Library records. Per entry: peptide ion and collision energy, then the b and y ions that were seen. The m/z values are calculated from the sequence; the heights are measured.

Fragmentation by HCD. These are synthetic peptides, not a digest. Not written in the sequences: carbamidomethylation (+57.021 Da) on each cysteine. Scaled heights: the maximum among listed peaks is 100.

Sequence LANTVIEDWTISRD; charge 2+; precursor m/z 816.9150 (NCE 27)
185.128(8) = b(2)+;290.146(4) = y(2)+;299.171(12) = b(3)+
377.178(14) = y(3)+;400.219(18) = b(4)+;490.262(7) = y(4)+
499.287(19) = b(5)+;591.310(13) = y(5)+;612.372(3) = b(6)+
724.854(1) = y(12)++;741.414(2) = b(7)+;760.373(1) = y(13)++
777.389(17) = y(6)+;856.441(2) = b(8)+;892.416(19) = y(7)+
1021.458(45) = y(8)+;1134.543(100) = y(9)+;1233.611(21) = y(10)+
1334.659(8) = y(11)+;1448.702(4) = y(12)+

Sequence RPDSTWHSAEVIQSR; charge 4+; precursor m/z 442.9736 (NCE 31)
175.119(13) = y(1)+;195.608(2) = y(3)++;252.150(4) = y(4)++
254.161(3) = b(2)+;262.151(17) = y(2)+;279.138(3) = b(5)++
369.188(6) = b(3)+;390.210(80) = y(3)+;440.707(16) = b(7)++
484.223(28) = b(8)++;503.294(20) = y(4)+;519.741(21) = b(9)++
584.263(100) = b(10)++;602.362(2) = y(5)+;633.797(20) = b(11)++
743.347(9) = b(6)+;880.406(5) = b(7)+

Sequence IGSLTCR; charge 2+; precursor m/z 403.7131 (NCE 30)
171.113(13) = b(2)+;175.119(5) = y(1)+;258.145(4) = b(3)+
335.150(3) = y(2)+;436.197(20) = y(3)+;549.281(11) = y(4)+
636.313(34) = y(5)+;693.335(100) = y(6)+

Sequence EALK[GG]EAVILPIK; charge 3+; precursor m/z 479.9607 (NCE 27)
147.113(10) = y(1)+;201.087(9) = b(2)+;235.670(2) = y(4)++
260.197(5) = y(2)+;292.213(5) = y(5)++;314.171(2) = b(3)+
341.747(5) = y(6)++;357.250(99) = y(3)+;378.698(1) = b(6)++
428.232(1) = b(7)++;470.334(61) = y(4)+;556.309(10) = b(4)+
562.856(7) = y(9)++;583.418(100) = y(5)+;619.398(8) = y(10)++
682.486(46) = y(6)+;685.352(3) = b(5)+;753.523(21) = y(7)+
756.389(12) = b(6)+;855.457(11) = b(7)+;882.566(9) = y(8)+
968.541(4) = b(8)+

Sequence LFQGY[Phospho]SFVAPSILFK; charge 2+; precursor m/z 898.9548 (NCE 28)
147.113(7) = y(1)+;261.160(22) = b(2)+;294.181(13) = y(2)+
389.218(17) = b(3)+;407.265(19) = y(3)+;446.240(4) = b(4)+
520.349(4) = y(4)+;607.381(3) = y(5)+;689.269(4) = b(5)+
704.434(100) = y(6)+;768.879(23) = y(13)++;775.471(94) = y(7)+
776.302(3) = b(6)+;842.413(11) = y(14)++;874.540(38) = y(8)+
923.370(3) = b(7)+;1021.608(24) = y(9)+;1022.438(9) = b(8)+
1093.475(11) = b(9)+;1108.640(43) = y(10)+;1351.670(16) = y(11)+
1408.691(69) = y(12)+

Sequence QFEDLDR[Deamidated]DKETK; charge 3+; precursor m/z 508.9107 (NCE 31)
147.113(65) = y(1)+;248.160(100) = y(2)+;253.153(6) = y(4)++
276.134(6) = b(2)+;310.666(20) = y(5)++;377.203(16) = y(3)+
389.209(15) = y(6)++;405.177(2) = b(3)+;446.722(34) = y(7)++
503.264(63) = y(8)++;505.298(33) = y(4)+;560.778(61) = y(9)++
620.325(64) = y(5)+;625.299(46) = y(10)++;633.288(2) = b(5)+
689.810(6) = b(11)++;698.833(6) = y(11)++;777.410(9) = y(6)+
892.437(10) = y(7)+